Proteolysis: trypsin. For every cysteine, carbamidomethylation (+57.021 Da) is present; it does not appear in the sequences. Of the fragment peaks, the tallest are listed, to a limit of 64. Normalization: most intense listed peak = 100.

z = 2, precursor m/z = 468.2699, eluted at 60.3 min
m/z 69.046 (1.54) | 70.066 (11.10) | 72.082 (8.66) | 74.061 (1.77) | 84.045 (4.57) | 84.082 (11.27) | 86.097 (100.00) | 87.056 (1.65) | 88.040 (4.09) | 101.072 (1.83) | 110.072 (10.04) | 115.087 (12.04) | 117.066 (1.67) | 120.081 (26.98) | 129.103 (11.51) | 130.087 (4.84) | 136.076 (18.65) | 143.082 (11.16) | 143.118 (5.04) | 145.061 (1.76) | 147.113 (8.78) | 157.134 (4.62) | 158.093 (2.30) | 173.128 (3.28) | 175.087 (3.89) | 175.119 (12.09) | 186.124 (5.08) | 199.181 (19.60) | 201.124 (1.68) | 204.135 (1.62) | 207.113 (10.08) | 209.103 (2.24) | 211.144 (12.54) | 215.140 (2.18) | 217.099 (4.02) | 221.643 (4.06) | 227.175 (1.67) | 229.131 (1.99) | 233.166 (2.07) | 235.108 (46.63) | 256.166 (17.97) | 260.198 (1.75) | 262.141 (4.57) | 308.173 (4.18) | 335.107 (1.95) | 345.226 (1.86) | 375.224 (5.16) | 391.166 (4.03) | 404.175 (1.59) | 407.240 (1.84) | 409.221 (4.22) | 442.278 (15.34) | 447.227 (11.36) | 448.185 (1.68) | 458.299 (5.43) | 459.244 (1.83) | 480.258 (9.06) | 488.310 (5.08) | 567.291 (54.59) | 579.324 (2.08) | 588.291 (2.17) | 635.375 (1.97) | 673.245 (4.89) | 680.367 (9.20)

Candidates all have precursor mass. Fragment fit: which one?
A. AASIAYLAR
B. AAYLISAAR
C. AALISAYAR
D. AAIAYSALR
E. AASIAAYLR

Answer: C
The b and y ion matches total 2 for A, 2 for B, 6 for C, 4 for D and 2 for E.

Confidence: very strong, 99%
What each peak is: 86.097 is imm. L/I, 567.291 is y5, 235.108 is internal AY, 199.181 is internal LI-CO, 136.076 is imm. Y, 256.166 is b3, 175.119 is y1, 115.087 is a2, 143.082 is b2, 207.113 is internal AY-CO, 480.258 is y4, 409.221 is y3, 173.128 is internal IS-CO, 158.093 is y1-NH3, 229.131 is y2-NH3, 201.124 is internal IS, 227.175 is internal LI